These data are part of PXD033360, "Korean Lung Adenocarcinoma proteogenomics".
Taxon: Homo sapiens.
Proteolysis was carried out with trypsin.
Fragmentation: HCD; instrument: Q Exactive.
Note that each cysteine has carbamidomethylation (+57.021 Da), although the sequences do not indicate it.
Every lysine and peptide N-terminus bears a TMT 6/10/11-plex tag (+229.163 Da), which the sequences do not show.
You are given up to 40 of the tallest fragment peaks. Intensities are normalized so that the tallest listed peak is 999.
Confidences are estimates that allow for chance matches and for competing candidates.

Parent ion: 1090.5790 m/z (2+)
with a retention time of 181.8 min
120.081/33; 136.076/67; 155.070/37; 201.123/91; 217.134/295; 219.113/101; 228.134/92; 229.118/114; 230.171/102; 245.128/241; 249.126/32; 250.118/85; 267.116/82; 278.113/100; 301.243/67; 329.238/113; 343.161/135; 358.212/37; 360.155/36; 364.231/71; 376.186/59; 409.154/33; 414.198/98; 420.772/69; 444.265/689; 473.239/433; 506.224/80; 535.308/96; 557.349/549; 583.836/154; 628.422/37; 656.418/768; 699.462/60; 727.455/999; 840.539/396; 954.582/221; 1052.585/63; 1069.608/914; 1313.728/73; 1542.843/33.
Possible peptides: {"VDIVAINDPFIDLNYMV": "99%"}
Theoretical neutral mass: 2179.1438 Da
Share of listed intensity explained: 92%
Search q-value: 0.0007
Source protein: Glyceraldehyde-3-phosphate dehydrogenase (GAPDH, P04406)
Position in protein: 28-44
Order not shown by the fragments: P9-F10, I11-Y15, M16-V17
Peaks accounted for: y2 249.13, b1 329.24, b2 444.27, b3 557.35, b4 656.42, b5 727.46, b6 840.54, b7 954.58, b8 1069.61, b10 1313.73, b8-17 1052.59, a1 301.24, a4 628.42, a5 699.46, internal-DI-28 201.12, internal-PF-28 217.13, internal-IN 228.13, internal-DI 229.12, internal-PF 245.13, internal-NY-28 250.12, internal-NY 278.11, internal-IND 343.16, internal-PFI 358.21, internal-DPF 360.16, internal-FID 376.19, internal-NYM 409.15, internal-AIND 414.20, internal-DPFI 473.24, internal-DLNY 506.22, imm. F 120.08, imm. Y 136.08, tag ion 230.17